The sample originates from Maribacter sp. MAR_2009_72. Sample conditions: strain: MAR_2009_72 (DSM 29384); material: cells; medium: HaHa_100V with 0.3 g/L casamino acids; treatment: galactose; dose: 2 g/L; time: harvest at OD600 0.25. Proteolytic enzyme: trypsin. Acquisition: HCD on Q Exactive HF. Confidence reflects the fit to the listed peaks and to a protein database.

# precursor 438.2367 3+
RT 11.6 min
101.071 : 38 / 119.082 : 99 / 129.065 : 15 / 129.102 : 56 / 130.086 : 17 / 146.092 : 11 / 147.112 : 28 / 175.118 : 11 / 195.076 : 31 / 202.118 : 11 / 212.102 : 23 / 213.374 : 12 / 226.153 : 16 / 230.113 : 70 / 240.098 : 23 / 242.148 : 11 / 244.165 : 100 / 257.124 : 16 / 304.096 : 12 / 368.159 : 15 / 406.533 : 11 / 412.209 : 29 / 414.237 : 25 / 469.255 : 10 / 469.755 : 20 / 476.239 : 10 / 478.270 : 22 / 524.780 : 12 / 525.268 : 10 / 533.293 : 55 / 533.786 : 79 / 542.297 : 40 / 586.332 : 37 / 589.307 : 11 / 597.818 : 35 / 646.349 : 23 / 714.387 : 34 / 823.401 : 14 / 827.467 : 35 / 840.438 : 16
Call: TQQQLQGREPK - 99%
Modifications: none; Molecular formula: C54H93N19O19; Bond coverage: 7 of 10; Observed mass: 1311.688 Da; Stretches of unproven order: T1-Q2, G7-E9
Fragment annotation: 101.071 -> Imm-Q, 129.102 -> y1-H2O, 130.086 -> y1-NH3, 147.112 -> y1, 202.118 -> a2, 212.102 -> b2-H2O, 226.153 -> y2-H2O, 230.113 -> b2, 242.148 -> QL internal, 244.165 -> y2, 257.124 -> QQ internal, 414.237 -> y7++, 469.755 -> y8-NH3++, 478.270 -> y8++, 533.293 -> y9-H2O++, 533.786 -> y9-NH3++, 542.297 -> y9++, 586.332 -> y5, 597.818 -> y10-NH3++, 714.387 -> y6, 827.467 -> y7